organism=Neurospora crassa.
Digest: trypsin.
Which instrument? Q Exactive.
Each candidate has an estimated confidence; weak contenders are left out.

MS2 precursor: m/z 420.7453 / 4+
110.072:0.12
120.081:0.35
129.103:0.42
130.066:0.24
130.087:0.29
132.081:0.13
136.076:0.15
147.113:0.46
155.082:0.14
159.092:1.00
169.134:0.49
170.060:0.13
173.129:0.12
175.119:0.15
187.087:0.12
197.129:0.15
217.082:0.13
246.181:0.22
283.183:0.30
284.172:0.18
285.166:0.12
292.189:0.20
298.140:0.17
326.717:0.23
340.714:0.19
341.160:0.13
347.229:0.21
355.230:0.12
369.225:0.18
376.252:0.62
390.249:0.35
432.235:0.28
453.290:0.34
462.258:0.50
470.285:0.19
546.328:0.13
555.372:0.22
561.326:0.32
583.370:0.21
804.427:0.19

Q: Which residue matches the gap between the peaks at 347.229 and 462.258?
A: The spacing of 115.029 matches aspartate (D), whose residue mass is 115.027.

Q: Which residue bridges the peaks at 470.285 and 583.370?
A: The step is 113.085; leucine or isoleucine (L/I) has residue mass 113.084 and matches it.

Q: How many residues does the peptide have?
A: Residues: 15.

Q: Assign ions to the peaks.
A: {"147.113": "y(1)", "246.181": "y(2)", "347.229": "y(3)", "462.258": "y(4)", "561.326": "y(5)", "804.427": "y(7)", "285.166": "b(2)", "470.285": "b(4)", "583.370": "b(5)", "292.189": "b(5)²⁺", "340.714": "b(6)²⁺", "390.249": "b(7)²⁺", "129.103": "y(1)-H2O", "130.087": "y(1)-NH3", "283.183": "b(5)-H2O²⁺", "555.372": "a(5)", "155.082": "internal PG", "169.134": "internal PV-CO", "197.129": "internal PV", "217.082": "internal DT", "341.160": "internal PGW", "159.092": "imm(W)"}

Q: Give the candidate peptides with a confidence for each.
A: RQGKLPVPGWVDTVK
ID confidence: 99%
Runners-up: none found

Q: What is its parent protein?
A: 40S ribosomal protein S19 (NCU07826, Q7SBD8), residues 25 to 39.

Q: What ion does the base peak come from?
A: That's imm(W) at m/z 159.092, in other words the immonium ion of tryptophan.